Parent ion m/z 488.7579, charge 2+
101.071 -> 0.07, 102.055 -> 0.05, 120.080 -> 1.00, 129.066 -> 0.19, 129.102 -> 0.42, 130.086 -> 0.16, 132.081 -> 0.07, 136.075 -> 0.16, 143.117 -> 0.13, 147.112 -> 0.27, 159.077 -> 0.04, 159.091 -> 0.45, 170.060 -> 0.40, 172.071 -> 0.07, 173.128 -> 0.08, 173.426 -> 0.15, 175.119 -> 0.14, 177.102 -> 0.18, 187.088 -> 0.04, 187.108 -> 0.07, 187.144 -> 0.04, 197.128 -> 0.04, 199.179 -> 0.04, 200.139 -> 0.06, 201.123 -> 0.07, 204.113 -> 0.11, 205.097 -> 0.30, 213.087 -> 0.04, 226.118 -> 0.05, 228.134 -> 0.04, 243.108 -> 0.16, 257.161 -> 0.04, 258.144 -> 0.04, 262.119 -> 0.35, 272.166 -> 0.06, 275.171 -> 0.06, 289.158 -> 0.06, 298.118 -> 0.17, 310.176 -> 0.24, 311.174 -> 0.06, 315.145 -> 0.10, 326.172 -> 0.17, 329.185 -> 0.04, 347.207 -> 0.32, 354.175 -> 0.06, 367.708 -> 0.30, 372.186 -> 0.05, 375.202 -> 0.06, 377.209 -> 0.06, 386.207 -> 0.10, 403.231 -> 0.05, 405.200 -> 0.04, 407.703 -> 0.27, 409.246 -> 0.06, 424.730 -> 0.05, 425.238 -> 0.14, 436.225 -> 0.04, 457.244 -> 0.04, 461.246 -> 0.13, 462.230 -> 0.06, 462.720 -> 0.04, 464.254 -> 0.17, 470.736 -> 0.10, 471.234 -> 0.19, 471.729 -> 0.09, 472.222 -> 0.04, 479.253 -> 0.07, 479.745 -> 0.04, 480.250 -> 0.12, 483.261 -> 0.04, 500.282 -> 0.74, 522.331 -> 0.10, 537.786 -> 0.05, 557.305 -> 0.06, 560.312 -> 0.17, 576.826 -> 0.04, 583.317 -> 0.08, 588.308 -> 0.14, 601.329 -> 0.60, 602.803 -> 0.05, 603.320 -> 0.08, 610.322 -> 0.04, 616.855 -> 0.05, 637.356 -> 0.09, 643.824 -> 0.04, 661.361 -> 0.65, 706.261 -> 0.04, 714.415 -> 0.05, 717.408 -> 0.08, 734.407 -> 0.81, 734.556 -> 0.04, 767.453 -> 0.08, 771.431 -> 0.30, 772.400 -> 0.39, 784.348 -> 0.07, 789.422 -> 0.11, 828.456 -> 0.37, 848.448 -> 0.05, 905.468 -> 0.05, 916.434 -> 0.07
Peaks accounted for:
147.112,y1
310.176,y2
409.246,y3
522.331,y4
637.356,y5
734.407,y6
367.708,y6++
848.448,y7
424.730,y7++
905.468,y8
129.066,b2
243.108,b3
129.102,y1-H2O
130.086,y1-NH3
101.071,a2
480.250,parent-NH3++
136.075,immonium Y
Peptide: AGNPDLVYK
Probability correct: 0.99
PTMs: none | Calculated monoisotopic mass: 975.5025 Da | Precursor error: -1.3 ppm | Intensity explained: 22% | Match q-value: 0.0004 | Measured neutral mass: 975.501 Da
Probable second peptide in the scan: FGGITPGAQK (2+, m/z 488.27): b2 205.097, b3 262.119, y2 275.171, b4 375.202, y4 403.231, y5 500.282, y6 601.329, y7 714.415, y8 771.431, y9 828.456

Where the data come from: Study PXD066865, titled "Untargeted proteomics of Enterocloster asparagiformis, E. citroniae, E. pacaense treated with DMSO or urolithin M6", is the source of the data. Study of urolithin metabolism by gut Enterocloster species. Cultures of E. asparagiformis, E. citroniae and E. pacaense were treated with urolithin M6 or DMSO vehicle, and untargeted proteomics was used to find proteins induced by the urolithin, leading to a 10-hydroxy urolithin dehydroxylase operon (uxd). Experimental condition: material: cell lysate; treatment: vehicle (DMSO); time: 4 h. The protease used was trypsin. Tandem mass spectra were obtained on Orbitrap Fusion.